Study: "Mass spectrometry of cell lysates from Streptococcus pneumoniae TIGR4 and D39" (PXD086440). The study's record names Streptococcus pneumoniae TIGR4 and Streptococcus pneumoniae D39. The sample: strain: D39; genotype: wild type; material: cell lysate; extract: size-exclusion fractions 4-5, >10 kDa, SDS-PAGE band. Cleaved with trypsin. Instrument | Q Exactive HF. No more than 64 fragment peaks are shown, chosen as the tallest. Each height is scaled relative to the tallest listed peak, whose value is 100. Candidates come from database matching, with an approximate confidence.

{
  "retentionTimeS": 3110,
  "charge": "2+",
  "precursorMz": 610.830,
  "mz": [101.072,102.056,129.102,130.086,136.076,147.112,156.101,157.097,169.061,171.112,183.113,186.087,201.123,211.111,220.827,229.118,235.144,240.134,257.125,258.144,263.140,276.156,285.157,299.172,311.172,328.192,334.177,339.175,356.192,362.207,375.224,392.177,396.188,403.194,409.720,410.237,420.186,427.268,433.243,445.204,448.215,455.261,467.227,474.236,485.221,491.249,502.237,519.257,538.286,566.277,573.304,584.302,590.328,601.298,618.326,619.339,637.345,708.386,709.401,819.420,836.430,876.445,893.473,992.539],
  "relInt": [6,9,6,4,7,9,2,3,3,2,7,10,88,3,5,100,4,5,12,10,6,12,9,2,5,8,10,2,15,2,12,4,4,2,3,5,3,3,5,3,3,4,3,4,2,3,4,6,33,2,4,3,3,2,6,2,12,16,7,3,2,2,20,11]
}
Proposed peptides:
1) VEVGQAVYVEK, probability 99%
Modified residues: none | Formula: C55H89N13O18 | Protein's organism: Streptococcus pneumoniae | Residues the ladder does not order: V1-E2, G4-Q5
Fragment annotation: 147.112 [y1]; 276.156 [y2]; 375.224 [y3]; 538.286 [y4]; 637.345 [y5]; 708.386 [y6]; 893.473 [y8]; 992.539 [y9]; 229.118 [b2]; 328.192 [b3]; 584.302 [b6]; 129.102 [y1-H2O]; 130.086 [y1-NH3]; 258.144 [y2-H2O]; 619.339 [y5-H2O]; 819.420 [y7-NH3]; 409.720 [y7-H2O 2+]; 876.445 [y8-NH3]; 211.111 [b2-H2O]; 201.123 [a2]; 157.097 [VG internal]; 171.112 [AV internal]; 186.087 [GQ internal]; 235.144 [VY-CO internal]; 257.125 [GQA internal]; 263.140 [VY internal]; 285.157 [VGQ internal]; 299.172 [QAV internal]; 334.177 [AVY internal]; 356.192 [VGQA internal]; 362.207 [VYV internal]; 433.243 [AVYV internal]; 491.249 [VYVE internal]; 101.072 [imm(Q)]; 102.056 [imm(E)]; 136.076 [imm(Y)]